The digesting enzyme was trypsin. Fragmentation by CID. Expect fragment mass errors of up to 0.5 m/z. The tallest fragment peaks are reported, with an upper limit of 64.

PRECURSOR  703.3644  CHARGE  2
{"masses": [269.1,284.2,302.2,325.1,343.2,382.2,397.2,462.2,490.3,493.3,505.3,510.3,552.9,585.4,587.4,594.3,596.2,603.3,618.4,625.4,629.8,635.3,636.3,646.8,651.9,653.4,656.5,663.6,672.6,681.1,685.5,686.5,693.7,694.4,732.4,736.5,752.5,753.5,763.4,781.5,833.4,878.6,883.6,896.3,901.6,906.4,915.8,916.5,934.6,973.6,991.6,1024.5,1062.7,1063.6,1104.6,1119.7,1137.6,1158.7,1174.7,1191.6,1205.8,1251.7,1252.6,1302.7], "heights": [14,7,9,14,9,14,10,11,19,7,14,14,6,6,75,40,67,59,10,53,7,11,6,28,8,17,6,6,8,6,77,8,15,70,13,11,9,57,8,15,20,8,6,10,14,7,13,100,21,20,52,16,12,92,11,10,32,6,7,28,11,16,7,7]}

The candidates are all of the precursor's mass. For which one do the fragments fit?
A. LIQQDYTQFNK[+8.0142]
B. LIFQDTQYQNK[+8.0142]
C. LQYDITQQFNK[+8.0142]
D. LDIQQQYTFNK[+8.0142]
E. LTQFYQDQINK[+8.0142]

Choice E, LTQFYQDQINK[+8.0142]. Count the b and y ions that match: 5 for A, 5 for B, 5 for C, 4 for D and 18 for E.

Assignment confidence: very high, 99%
Peak identities: 916.5: y7 | 1063.6: y8 | 587.4: y9-18^2+ | 694.4: prec-18^2+ | 596.2: y9^2+ | 753.5: y6 | 625.4: y5 | 1137.6: b9 | 1191.6: y9 | 646.8: y10^2+ | 490.3: b4 | 653.4: b5 | 1251.7: b10 | 1024.5: b8 | 781.5: b6 | 269.1: y2 | 382.2: y3 | 510.3: y4 | 635.3: b5-18 | 736.5: y6-17 | 896.3: b7 | 343.2: b3 | 763.4: b6-18 | 1174.7: y9-17 | 1252.6: b10 13C | 493.3: y4-17